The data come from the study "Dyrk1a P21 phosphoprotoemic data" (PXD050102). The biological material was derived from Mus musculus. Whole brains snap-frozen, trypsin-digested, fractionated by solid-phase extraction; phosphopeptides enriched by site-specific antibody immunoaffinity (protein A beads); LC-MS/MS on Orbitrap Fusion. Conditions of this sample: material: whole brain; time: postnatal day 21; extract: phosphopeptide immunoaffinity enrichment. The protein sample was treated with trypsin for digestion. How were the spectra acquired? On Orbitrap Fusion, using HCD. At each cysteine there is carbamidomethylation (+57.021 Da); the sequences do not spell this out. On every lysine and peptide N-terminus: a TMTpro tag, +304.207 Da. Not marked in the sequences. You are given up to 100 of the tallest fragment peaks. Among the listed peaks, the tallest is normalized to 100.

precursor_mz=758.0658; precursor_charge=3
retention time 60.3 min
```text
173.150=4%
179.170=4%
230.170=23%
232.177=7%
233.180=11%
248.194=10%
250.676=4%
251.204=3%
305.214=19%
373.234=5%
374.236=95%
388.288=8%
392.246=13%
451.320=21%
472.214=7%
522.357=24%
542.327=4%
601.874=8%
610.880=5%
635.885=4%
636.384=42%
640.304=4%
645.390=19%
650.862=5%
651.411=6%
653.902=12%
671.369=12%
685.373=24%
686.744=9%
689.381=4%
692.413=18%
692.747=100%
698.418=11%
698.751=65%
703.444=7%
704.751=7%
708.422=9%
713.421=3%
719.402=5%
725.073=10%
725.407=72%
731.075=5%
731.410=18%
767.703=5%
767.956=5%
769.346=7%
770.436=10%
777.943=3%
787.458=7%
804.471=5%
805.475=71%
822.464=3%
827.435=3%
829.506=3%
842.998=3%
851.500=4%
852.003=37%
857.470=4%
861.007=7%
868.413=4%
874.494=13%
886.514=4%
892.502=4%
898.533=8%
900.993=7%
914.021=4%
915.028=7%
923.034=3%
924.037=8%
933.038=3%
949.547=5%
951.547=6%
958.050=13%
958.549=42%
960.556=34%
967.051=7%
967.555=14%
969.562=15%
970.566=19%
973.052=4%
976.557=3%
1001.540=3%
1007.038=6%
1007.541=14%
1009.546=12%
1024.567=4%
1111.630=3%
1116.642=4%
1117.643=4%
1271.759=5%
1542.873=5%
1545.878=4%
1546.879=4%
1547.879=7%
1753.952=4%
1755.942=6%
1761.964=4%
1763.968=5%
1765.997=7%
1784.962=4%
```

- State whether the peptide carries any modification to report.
  Yes, as follows: phosphorylation on S1 and phosphorylation on S7.

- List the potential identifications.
  S[Phospho]PAEVKS[Phospho]PGEAK
Reliability: high

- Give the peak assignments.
  305.214 cleaved tag, 451.320 y_1, 472.214 b_1, 522.357 y_2, 542.327 b_3-H3PO4, 601.874 b_6-H3PO4^2+, 640.304 b_3, 650.862 b_6^2+, 653.902 y_7-H3PO4^2+, 671.369 b_4-H3PO4, 685.373 b_7-H3PO4^2+, 703.444 y_8-H3PO4^2+, 708.422 y_4, 725.407 precursor-H3PO4^3+, 767.956 y_9-H3PO4^2+, 769.346 b_4, 770.436 b_5-H3PO4, 787.458 y_5-H2O, 805.475 y_5, 829.506 PAEVK internal, 852.003 y_11-H3PO4^2+, 868.413 b_5, 874.494 y_6-H3PO4, 900.993 y_11^2+

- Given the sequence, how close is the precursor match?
  Theory gives m/z 758.0651; the error is then +0.9 ppm.

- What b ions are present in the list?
  b1, b3, b4, b5 and b6.

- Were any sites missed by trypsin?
  Number missed: 1, directly after K6.

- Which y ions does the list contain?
  y1, y2, y4, y5 and y11.